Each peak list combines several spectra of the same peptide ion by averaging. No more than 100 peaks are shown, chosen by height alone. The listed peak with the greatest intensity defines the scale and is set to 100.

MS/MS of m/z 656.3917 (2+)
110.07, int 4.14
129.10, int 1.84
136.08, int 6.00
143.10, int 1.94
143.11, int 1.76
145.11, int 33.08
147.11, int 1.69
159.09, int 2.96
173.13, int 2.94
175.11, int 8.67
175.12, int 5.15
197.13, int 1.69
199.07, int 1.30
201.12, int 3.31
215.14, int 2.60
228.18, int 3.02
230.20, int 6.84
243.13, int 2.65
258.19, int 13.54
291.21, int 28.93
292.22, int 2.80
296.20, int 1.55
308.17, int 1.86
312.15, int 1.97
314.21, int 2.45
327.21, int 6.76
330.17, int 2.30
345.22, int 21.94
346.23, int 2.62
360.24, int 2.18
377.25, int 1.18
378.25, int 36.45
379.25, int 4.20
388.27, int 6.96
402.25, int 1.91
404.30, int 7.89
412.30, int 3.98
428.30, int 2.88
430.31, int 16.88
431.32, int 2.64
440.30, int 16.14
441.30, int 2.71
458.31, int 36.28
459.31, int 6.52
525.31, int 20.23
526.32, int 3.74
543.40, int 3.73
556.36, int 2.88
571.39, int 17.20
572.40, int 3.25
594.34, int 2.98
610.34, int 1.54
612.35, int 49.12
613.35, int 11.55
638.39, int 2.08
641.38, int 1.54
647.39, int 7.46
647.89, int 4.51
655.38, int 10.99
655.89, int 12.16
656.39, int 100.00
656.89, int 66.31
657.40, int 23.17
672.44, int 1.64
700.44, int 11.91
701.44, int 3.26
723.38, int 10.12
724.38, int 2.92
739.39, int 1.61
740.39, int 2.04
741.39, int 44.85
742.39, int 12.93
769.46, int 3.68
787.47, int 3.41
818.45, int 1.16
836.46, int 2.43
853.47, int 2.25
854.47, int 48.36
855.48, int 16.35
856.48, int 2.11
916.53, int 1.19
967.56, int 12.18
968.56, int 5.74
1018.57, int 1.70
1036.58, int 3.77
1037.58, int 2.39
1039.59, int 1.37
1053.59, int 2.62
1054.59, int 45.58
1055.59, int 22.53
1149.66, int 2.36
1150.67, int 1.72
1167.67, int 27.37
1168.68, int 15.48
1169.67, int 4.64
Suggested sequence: (+144.10)-ISIIESFSK(+144.10) - 0.99
Molecular formula: C55[13C]6H102N12[15N]2O17 | Bonds covered: 8 of 8
Fragment matches: precursor(2+) = 656.39, precursor(2+)+i = 656.89, y4 = 612.35, y6 = 854.47, y8 = 1054.59, y5 = 741.39, y2 = 378.25, b3 = 458.31, tag ion = 145.11, y1 = 291.21, precursor(2+)+2i = 657.40, y8+i = 1055.59, b2 = 345.22, y3 = 525.31, b4 = 571.39, a3 = 430.31, y6+i = 855.48, b3-H2O = 440.30, b1 = 258.19, y5+i = 742.39, y7 = 967.56, b5 = 700.44, y4+i = 613.35, y5-H2O = 723.38, precursor-H2O(2+) = 647.39, a1 = 230.20, b2-H2O = 327.21, b3+i = 459.31, y7+i = 968.56, precursor-H2O(2+)+i = 647.89, y2+i = 379.25, y8-H2O = 1036.58, y3+i = 526.32, a4 = 543.40, b6-H2O = 769.46, b6 = 787.47, int(SI) = 201.12, b5+i = 701.44, b4+i = 572.40, y4-H2O = 594.34, int(SI-CO) = 173.13, y5-H2O+i = 724.38, y1+i = 292.22, b3-H2O+i = 441.30, int(IE) = 243.13, a3+i = 431.32, b2+i = 346.23, int(IE-CO) = 215.14, int(SII) = 314.21, y6-H2O = 836.46, y8-H2O+i = 1037.58, int(IES) = 330.17, y2-H2O = 360.24, y6+2i = 856.48, int(IES-H2O) = 312.15, a5 = 672.44, int(SII-H2O) = 296.20, b7-H2O = 916.53

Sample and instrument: Origin (species): Plasmodium falciparum. Fragmentation method: HCD.